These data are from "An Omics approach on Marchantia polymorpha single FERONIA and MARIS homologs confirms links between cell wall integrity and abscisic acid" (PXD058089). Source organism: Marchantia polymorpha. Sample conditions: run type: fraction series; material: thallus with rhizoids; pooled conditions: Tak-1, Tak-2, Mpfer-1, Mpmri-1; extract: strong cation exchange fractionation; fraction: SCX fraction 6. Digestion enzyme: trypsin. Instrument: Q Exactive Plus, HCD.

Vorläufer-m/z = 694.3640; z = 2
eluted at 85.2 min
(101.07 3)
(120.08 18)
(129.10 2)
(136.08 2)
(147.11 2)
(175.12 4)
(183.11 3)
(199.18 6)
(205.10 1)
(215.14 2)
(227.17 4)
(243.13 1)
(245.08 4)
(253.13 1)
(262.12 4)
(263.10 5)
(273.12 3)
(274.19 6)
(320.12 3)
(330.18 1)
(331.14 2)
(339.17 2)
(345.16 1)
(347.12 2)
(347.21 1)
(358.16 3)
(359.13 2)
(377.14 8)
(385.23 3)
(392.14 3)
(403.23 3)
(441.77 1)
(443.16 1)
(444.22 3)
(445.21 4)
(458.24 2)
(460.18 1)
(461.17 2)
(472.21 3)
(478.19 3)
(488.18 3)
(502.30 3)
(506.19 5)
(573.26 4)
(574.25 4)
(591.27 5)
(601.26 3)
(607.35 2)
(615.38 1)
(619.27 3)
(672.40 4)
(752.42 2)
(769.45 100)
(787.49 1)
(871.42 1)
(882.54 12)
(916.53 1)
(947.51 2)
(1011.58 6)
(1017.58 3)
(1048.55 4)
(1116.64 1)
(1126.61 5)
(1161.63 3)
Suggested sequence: GGFDELPGLVEVR
P(correct): 0.99
Molecular formula: C62H98N16O20; Precursor error: -0.6 ppm; Share of listed intensity explained: 74%; Bonds covered: 10 of 12; From protein: DUF1995 domain-containing protein (AXG93_4085s1120, A0A176WJB0); Species: Marchantia polymorpha; Measured neutral mass: 1386.713 Da; Order not fixed by the main ion series: G1-F3
Peak annotations:
769.45: y7
120.08: immonium F
882.54: y8
377.14: b4
274.19: y2
1011.58: y9
263.10: internal FD
1126.61: y10
591.27: a6
506.19: b5
245.08: internal DE
672.40: y6
175.12: y1
262.12: b3
488.18: b5-H2O
502.30: y4
358.16: internal DEL
385.23: y7 2+
601.26: b6-H2O
392.14: internal FDE
320.12: internal GFD
619.27: b6
403.23: y3
478.19: a5
752.42: y7-NH3
215.14: internal EL-CO
615.38: y5
205.10: internal GF
243.13: internal EL
441.77: y8 2+
Apparently also in the isolation window: SGQVTEALELLTK, 2+, precursor 694.89. Ions: y1 147.11, b3 273.12, y7 787.49, y8 916.53, y9 1017.58